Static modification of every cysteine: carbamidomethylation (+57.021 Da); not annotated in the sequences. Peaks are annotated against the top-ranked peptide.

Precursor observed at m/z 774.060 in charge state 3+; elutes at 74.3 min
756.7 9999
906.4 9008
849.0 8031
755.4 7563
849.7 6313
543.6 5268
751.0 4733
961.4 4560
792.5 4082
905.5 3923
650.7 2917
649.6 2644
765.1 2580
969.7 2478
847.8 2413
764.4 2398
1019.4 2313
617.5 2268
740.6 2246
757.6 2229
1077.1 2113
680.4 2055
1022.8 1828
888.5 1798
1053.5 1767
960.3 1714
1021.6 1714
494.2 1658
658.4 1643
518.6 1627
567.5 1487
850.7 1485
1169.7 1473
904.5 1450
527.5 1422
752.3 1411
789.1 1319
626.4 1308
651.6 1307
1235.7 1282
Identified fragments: 792.5 -> y6 | 543.6 -> y9 2+ | 650.7 -> y11 2+ | 756.7 -> y13 2+ | 849.0 -> y15 2+ | 905.5 -> y16 2+ | 969.7 -> y17 2+ | 906.4 -> b9 | 1021.6 -> b10 | 1235.7 -> b12 | 765.1 -> b15 2+ | 888.5 -> b9-H2O | 494.2 -> b5-NH3 or y8 2+
Assignment: APDVQLNAPDVDVHGPEWNLK[+6.0201]
Assignment confidence: 0.99
Chemical formula: C97[13C]6H156N28O33
Calculated monoisotopic mass: 2319.1591 Da
Bond coverage: 8 of 20
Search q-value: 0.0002
Organism: Mus musculus
Precursor neutral mass: 2319.158 Da
Order not fixed by the main ion series: A1-V4, N7-A8, V11-D12, V13-G15, P16-K21

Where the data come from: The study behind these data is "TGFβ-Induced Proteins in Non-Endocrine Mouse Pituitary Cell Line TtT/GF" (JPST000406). The biological source of the sample is Mus musculus. The sample: strain: TtT/GF; material: cultured cells; silac mix: vehicle (light) and TGFβ (heavy); fraction: fraction 3. For digestion, trypsin was used. Acquisition was done on LTQ Orbitrap. MS2 resolution: low (0.5 m/z tolerance).